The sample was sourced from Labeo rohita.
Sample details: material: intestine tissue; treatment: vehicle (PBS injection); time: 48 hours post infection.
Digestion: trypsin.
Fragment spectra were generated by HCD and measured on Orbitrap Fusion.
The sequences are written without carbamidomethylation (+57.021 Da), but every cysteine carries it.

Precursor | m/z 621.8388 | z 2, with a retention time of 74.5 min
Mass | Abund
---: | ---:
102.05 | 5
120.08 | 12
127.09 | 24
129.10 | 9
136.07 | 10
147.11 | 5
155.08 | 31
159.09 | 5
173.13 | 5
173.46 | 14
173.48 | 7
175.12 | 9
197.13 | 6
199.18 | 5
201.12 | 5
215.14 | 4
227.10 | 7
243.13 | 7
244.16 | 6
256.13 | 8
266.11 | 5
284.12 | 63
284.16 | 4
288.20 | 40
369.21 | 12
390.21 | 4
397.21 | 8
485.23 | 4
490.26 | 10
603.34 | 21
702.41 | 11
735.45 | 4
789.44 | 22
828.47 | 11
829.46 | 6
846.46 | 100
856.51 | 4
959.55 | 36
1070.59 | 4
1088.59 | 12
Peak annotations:
m/z 175.12: y(1) +R
m/z 288.20: y(2) +L
m/z 490.26: y(4) +SD
m/z 603.34: y(5) +L
m/z 702.41: y(6) +V
m/z 789.44: y(7) +S
m/z 846.46: y(8) +G
m/z 959.55: y(9) +L
m/z 1088.59: y(10) +E
m/z 155.08: b(2) +GP
m/z 284.12: b(3) +E
m/z 397.21: b(4) +L
m/z 1070.59: y(10)-H2O
m/z 266.11: b(3)-H2O
m/z 127.09: a(2)
m/z 256.13: a(3)
m/z 369.21: a(4)
m/z 173.13: internal-LS-CO
m/z 201.12: internal-LS
m/z 215.14: internal-EL-CO
m/z 227.10: internal-PE
m/z 243.13: internal-EL
m/z 102.05: imm E
Leading candidate: GPELGSVLSDLR (very strong)
Modified residues: none | Formula: C53H91N15O19 | Error: +1.2 ppm | Backbone bonds with an ion: 9 of 11 | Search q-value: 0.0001 | Precursor neutral mass: 1241.663 Da